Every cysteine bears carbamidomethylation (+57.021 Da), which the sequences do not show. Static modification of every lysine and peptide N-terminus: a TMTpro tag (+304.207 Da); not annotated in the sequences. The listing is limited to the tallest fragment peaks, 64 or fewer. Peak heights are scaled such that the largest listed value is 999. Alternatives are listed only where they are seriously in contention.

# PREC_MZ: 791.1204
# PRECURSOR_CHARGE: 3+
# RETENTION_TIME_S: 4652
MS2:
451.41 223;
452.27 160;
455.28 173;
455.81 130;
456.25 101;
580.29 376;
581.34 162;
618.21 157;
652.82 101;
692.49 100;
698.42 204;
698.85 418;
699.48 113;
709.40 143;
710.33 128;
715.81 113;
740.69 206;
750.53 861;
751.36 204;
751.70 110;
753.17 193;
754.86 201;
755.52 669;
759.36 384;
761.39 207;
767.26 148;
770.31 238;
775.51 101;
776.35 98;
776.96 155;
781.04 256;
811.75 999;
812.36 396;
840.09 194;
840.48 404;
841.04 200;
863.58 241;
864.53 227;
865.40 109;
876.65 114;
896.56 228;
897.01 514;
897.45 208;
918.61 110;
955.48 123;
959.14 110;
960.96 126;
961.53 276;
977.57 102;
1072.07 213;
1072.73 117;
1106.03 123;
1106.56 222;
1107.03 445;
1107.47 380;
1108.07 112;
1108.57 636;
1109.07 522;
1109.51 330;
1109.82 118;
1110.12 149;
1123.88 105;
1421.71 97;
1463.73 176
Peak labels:
451.41 y1 +K
580.29 y2 +E
750.53 y4 +GI
863.58 y5 +L
455.28 b3^2 +GKD
1072.73 b4 +Y
698.85 b6^2 +YC
754.86 b7^2 +I
811.75 b8^2 +L
840.09 b9^2 +G
896.56 b10^2 +I
960.96 b11^2 +E
581.34 y2 13C
751.36 y4 13C
Best match: GKDYYCILGIEK
Reliability: 99%
PTMs: only the fixed ones | Molecular formula: C90[13C]21H178N18[15N]6O29S | Precursor mass error: -1.9 ppm | Share of listed intensity explained: 30% | Species: Homo sapiens | Measured neutral mass: 2370.339 Da | Order taken from the database: G1-D3, Y5-C6

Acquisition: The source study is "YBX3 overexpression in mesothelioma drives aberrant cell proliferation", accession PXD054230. Taxon: Homo sapiens. Sample conditions: material: cultured cells; mixed conditions: mesothelioma patient-derived cell lines 7T, 8T, 13T and healthy primary control cells. Proteins were cut into peptides with trypsin. Mass spectrometer: Orbitrap Fusion Lumos. Fragmentation method: CID. Fragment masses are of low resolution, good to about 0.5 m/z.